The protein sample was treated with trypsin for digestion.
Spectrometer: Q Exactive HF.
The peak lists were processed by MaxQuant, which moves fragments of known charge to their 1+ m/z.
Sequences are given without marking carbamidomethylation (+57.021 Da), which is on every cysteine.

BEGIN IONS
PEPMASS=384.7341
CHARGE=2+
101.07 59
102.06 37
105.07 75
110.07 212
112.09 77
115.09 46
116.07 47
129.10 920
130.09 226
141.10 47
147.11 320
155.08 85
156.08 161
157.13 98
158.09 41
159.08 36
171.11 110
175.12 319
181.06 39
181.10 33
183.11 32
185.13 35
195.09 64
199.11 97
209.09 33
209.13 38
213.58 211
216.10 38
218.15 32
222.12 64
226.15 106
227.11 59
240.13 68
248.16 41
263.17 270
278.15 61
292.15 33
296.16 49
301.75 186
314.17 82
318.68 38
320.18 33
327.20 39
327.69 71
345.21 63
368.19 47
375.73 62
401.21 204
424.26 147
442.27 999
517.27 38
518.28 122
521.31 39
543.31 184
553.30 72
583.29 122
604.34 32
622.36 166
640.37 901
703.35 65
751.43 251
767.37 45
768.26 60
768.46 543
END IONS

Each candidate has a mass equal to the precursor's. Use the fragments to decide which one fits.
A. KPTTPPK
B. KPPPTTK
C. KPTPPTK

Chosen: C (KPTPPTK). Per candidate, the matched b and y ions number 7 for A, 7 for B and 11 for C.

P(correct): 99%
What each peak is: 147.11: y_1; 248.16: y_2; 345.21: y_3; 442.27: y_4; 543.31: y_5; 640.37: y_6; 226.15: b_2; 327.20: b_3; 424.26: b_4; 521.31: b_5; 622.36: b_6; 129.10: y_1-H2O; 130.09: y_1-NH3; 209.13: b_2-NH3; 604.34: b_6-H2O; 375.73: parent-H2O(2+); 768.46: parent; 278.15: PTP-H2O internal; 296.16: PTP internal